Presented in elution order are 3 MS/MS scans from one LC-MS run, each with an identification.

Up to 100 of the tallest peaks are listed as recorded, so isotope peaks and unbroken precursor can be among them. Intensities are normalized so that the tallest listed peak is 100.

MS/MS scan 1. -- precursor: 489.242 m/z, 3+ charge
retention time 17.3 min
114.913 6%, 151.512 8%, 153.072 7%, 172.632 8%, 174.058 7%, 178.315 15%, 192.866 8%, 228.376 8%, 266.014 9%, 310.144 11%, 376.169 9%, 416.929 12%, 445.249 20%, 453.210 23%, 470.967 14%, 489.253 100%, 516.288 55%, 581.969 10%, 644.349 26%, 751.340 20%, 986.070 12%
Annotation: 310.144 b(6)-H2O^2, 376.169 b(7)^2, 445.249 y(4), 453.210 b(4), 516.288 y(5), 644.349 y(6), 751.340 b(7)
Possible peptides: {"IHSDPSNAQANGVR": 0.90}

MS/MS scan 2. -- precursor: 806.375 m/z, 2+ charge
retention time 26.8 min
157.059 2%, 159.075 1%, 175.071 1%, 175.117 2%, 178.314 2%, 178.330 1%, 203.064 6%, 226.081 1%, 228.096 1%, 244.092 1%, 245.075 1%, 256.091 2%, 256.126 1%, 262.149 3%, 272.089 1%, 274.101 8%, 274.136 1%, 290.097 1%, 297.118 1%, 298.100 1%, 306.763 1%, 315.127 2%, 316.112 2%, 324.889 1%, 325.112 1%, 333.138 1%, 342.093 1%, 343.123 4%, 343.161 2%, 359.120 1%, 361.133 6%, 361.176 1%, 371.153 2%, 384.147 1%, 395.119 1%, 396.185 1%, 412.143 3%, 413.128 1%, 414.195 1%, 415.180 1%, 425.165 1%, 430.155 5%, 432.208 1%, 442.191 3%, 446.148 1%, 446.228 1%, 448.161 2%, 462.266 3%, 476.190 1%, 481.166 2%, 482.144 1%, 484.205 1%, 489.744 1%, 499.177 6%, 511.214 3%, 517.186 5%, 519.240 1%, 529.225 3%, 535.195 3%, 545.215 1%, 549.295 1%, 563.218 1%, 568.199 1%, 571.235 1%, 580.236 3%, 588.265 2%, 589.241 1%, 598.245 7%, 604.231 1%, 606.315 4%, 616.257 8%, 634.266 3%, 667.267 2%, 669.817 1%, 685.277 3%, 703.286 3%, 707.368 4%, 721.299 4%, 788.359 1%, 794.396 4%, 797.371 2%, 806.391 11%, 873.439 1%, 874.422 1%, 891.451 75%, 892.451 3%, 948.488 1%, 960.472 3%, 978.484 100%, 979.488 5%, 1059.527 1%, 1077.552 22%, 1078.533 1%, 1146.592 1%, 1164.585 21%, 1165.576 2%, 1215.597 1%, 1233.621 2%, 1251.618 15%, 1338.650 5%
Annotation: 159.075 internal AS, 175.071 a(2), 175.117 y(1), 203.064 b(2), 256.091 b(3)-H2O, 262.149 y(2), 274.101 b(3), 333.138 a(4), 343.123 b(4)-H2O, 343.161 internal PSTG, 361.133 b(4), 430.155 b(5)-H2O, 446.228 y(9)^2, 448.161 b(5), 462.266 y(4), 489.744 y(10)^2, 517.186 b(6)-H2O, 535.195 b(6), 549.295 y(5), 606.315 y(6), 616.257 b(7)-H2O, 634.266 b(7), 669.817 y(14)^2, 703.286 b(8)-H2O, 707.368 y(7), 721.299 b(8), 794.396 y(8), 797.371 precursor-H2O^2, 873.439 y(9)-H2O, 874.422 y(9)-NH3, 891.451 y(9), 892.451 y(9) iso1, 960.472 y(10)-H2O, 978.484 y(10), 979.488 y(10) iso1, 1059.527 y(11)-H2O, 1077.552 y(11), 1146.592 y(12)-H2O, 1164.585 y(12), 1233.621 y(13)-H2O, 1251.618 y(13), 1338.650 y(14)
Possible peptides: {"SDASSSVSPSTGSSISR": 0.99}

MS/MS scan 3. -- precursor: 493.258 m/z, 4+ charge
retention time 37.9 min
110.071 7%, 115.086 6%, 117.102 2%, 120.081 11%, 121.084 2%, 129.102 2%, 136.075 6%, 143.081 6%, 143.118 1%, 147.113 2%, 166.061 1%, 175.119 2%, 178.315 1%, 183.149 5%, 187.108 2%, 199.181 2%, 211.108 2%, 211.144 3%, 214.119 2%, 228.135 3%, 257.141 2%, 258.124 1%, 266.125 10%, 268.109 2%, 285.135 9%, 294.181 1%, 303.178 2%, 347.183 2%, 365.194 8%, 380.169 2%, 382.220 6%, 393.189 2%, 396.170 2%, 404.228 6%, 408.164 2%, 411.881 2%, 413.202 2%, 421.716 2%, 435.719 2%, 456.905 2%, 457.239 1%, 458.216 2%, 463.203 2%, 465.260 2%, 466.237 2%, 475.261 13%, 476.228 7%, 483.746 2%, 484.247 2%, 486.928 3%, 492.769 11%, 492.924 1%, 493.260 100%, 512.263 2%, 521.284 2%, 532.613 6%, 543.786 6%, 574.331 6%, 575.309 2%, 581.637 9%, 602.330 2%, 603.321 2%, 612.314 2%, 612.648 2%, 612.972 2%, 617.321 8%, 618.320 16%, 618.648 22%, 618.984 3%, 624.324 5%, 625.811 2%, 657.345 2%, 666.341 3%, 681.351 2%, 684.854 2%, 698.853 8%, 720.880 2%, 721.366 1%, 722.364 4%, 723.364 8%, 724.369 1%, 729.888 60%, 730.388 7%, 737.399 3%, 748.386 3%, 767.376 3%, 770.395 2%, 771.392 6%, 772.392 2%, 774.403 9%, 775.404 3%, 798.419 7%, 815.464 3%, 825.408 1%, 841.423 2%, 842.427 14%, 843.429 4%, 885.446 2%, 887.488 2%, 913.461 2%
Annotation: 110.071 Imm-H, 120.081 Imm-F, 121.084 Imm-F iso1, 136.075 Imm-Y, 175.119 y(1), 211.108 b(2)-NH3, 228.135 b(2), 257.141 internal FH-CO, 285.135 internal FH, 303.178 y(2), 404.228 y(3), 411.881 b(10)^3, 466.237 b(11)^3, 475.261 y(4), 486.928 y(12)^3, 493.260 precursor^4, 512.263 b(4), 532.613 y(13)^3, 543.786 b(9)^2, 574.331 y(5), 575.309 internal PSRPH, 581.637 y(14)^3, 617.321 b(10)^2, 624.324 y(15)^3, 657.345 precursor^3, 698.853 b(11)^2, 720.880 y(12)-H2O^2, 721.366 y(12)-NH3^2, 729.888 y(12)^2, 730.388 y(12)^2 iso1, 737.399 y(6), 748.386 b(12)^2, 798.419 y(13)^2
Possible peptides: {"VQFHPSRPHFYVATQR": 0.99}

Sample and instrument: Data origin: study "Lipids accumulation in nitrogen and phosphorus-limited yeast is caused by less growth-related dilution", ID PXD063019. The study covers Yarrowia lipolytica and Rhodotorula toruloides. Sample details: strain: IFO0880; material: cells; method: label-free data-dependent acquisition, Orbitrap Fusion Lumos. enzyme=trypsin. Peptides were fragmented with HCD.